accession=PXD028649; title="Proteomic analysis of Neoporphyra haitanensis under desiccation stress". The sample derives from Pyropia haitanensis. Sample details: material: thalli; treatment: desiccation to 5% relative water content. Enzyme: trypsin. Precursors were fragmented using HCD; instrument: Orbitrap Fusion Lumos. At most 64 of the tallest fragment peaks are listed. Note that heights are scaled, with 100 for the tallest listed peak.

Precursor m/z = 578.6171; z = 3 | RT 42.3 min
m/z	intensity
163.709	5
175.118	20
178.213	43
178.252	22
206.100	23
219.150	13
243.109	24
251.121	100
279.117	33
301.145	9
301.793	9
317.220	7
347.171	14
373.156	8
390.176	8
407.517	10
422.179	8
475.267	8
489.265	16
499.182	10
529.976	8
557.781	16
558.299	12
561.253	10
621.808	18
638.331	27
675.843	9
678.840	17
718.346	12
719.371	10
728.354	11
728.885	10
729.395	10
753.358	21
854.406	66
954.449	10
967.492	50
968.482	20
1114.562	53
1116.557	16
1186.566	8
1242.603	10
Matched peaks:
y1+ +R: 175.118
y3+ +GD: 347.171
y4+ +K: 475.267
y5+ +Y: 638.331
y6+ +D: 753.358
y7+ +T: 854.406
y8+ +L: 967.492
y9+ +F: 1114.562
y9++: 557.781
y11+ +GA: 1242.603
y11++: 621.808
y12++ +N: 678.840
y13++ +V: 728.354
b2+ +MF: 279.117
y13-H2O++: 719.371
a2+: 251.121
internal NGA: 243.109
Rank 1: MFVNGAFLTDYKGDR
Estimated probability: 99%
Molecular formula: C78H116N20O23S
Mass error: +3.0 ppm
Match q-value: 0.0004
Observed mass: 1732.829 Da
Order taken from the database: M1-F2, G5-A6, G13-D14